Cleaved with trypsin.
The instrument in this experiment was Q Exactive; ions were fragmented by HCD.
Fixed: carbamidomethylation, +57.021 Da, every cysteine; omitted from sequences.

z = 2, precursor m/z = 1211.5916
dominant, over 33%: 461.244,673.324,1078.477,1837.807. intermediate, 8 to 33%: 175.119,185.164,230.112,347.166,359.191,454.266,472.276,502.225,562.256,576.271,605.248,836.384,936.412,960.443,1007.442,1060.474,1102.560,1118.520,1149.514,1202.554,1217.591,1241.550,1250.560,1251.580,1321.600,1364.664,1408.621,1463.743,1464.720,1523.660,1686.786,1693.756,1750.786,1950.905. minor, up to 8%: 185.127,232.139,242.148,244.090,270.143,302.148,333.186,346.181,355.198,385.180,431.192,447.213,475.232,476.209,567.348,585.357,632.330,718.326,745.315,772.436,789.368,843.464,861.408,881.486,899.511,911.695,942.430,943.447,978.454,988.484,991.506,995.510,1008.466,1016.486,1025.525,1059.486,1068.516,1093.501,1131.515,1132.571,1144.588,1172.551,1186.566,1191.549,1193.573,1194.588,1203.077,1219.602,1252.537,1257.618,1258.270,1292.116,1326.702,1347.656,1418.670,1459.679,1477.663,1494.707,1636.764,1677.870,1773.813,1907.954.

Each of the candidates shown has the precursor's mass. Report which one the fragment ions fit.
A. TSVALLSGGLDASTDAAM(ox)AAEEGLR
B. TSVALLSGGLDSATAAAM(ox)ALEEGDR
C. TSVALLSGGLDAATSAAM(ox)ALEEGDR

Option B, TSVALLSGGLDSATAAAM(ox)ALEEGDR. Matched ions (b and y): 14 for A, 23 for B and 20 for C.

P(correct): 99%
Assignments: y1 (175.119) | int AL (185.127) | b3-H2O (270.143) | y3 (347.166) | b4 (359.191) | b5-H2O (454.266) | b5 (472.276) | y4 (476.209) | b6-H2O (567.348) | b6 (585.357) | y5 (605.248) | y6 (718.326) | y7 (789.368) | b10 (899.511) | y8 (936.412) | y9-CH4SO (943.447) | y9 (1007.442) | y22-NH3++ (1059.486) | y10-H2O (1060.474) | y10 (1078.477) | y11-H2O (1131.515) | y11 (1149.514) | y12-CH4SO (1186.566) | precursor-NH3++ (1203.077) | y12 (1250.560) | y13 (1321.600) | b15-H2O (1326.702) | y14 (1408.621) | y15 (1523.660) | y16 (1636.764) | y18-CH4SO (1686.786) | y17 (1693.756) | y18 (1750.786) | y19-CH4SO (1773.813) | y19 (1837.807) | y20 (1950.905)